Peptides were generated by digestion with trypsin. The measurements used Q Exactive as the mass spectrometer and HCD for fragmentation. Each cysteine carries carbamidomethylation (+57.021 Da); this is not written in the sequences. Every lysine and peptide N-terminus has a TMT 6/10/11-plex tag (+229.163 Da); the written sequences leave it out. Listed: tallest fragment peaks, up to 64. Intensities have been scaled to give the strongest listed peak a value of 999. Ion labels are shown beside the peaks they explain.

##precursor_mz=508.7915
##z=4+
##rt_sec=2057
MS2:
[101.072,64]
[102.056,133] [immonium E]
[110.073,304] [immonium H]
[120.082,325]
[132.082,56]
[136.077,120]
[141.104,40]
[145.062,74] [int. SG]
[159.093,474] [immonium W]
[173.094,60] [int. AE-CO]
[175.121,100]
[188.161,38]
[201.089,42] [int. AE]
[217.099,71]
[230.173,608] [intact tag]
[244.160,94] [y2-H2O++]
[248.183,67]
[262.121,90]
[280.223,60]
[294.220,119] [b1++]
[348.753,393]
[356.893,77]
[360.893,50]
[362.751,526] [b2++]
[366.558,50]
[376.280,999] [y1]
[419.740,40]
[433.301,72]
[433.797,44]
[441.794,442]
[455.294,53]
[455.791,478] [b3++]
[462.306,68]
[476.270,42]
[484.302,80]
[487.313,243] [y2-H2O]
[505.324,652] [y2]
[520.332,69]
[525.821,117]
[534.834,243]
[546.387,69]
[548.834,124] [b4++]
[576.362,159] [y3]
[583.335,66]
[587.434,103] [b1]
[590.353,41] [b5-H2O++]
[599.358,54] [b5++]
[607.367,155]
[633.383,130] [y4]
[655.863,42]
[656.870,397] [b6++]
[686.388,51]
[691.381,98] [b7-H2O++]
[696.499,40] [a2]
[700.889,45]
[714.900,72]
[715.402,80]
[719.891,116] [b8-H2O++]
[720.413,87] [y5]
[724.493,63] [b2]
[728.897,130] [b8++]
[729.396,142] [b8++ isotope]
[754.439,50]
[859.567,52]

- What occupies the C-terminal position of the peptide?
  Residue: lysine (K).

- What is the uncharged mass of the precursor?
  2031.137 Da, from (m/z − 1.00728) × 4.

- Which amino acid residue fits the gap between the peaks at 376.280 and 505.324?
  Observed difference: 129.044. Matching residue: glutamate (E). Residue mass: 129.043.

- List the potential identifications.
  KHWWTDSGAEK - 0.99

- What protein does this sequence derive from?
  Collagen alpha-1(III) chain (Col3a1, P08121, Mus musculus), residues 1311 to 1321.

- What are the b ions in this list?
  b1, b2, b3, b4, b5, b6 and b8.